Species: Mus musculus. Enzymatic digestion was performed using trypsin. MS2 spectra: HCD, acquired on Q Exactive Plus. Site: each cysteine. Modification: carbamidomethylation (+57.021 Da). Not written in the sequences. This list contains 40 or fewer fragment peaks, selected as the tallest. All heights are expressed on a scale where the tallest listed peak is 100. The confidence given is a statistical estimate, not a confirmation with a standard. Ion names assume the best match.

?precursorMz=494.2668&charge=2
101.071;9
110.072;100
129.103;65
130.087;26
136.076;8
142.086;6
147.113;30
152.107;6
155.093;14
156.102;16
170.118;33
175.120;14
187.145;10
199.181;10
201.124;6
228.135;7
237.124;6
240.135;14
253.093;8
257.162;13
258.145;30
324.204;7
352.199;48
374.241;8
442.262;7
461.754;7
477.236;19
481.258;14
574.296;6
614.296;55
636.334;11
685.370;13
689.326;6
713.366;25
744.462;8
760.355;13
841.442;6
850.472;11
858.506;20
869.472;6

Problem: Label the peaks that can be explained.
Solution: {"147.113": "y1 +K", "374.241": "y3 +VQ", "636.334": "y5 +FD", "850.472": "y6 +K(hib)", "352.199": "b2 +HK(hib)", "614.296": "b4 +FD", "713.366": "b5 +V", "129.103": "y1-H2O", "130.087": "y1-NH3", "257.162": "y2-H2O", "258.145": "y2-NH3", "481.258": "b3-H2O", "324.204": "a2", "685.370": "a5", "228.135": "VQ internal", "477.236": "K(hib)FD internal", "101.071": "imm Q", "110.072": "imm H"}

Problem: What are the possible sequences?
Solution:
1. HK(hib)FDVQK: 0.90

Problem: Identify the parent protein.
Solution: HBS1-like protein (Hbs1l, Q69ZS7), residues 104 to 110.

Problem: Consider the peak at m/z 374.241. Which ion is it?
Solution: m/z 374.241 is identified as y3, representing the last 3 residues (VQK), charge 1+.

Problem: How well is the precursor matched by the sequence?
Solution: By calculation the m/z is 494.2665, which means an error of +0.5 ppm.